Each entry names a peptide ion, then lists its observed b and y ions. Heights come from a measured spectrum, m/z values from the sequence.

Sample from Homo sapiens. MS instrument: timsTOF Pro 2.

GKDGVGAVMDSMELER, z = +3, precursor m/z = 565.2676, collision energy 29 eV
304.162,552 y2
417.246,452 y3
514.262,693 b6
546.288,958 y4
555.252,561 y9++
585.299,817 b7
677.329,470 y5
684.367,999 b8
764.361,698 y6
815.408,433 b9
879.388,543 y7
930.435,397 b10
1010.428,511 y8
1017.467,799 b11

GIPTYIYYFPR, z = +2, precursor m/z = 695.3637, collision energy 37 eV
419.240,999 y3
532.277,659 b5
582.303,537 y4
745.367,611 y5
858.451,356 y6
1021.514,430 y7
1122.562,643 y8
1219.615,760 y9

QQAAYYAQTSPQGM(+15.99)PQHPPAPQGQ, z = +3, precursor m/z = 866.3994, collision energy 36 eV
257.124,521 b2
332.156,511 y3
399.199,558 b4
429.209,999 y4
500.246,287 y5
528.765,816 y10++
562.262,330 b5
597.299,224 y6
602.282,404 y11++
630.793,389 y12++
694.352,382 y7
725.325,426 b6
743.349,547 y14++
786.865,408 y15++
796.362,610 b7
831.411,283 y8
837.389,261 y16++
924.421,198 b8
936.937,470 y18++
952.423,444 b17++
1025.469,298 b9
1056.522,422 y10
1084.995,279 b20++
1112.501,364 b10
1133.521,378 b21++
1203.557,169 y11
1260.579,341 y12
1388.638,180 y13
1485.690,268 y14

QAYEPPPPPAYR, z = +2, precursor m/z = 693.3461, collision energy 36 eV
338.182,223 y2
363.166,999 b3
492.209,546 b4
506.272,288 y4
589.262,268 b5
603.325,271 y5
686.314,218 b6
700.378,453 y6
783.367,187 b7
797.430,347 y7
894.483,992 y8
1023.526,393 y9
1186.589,213 y10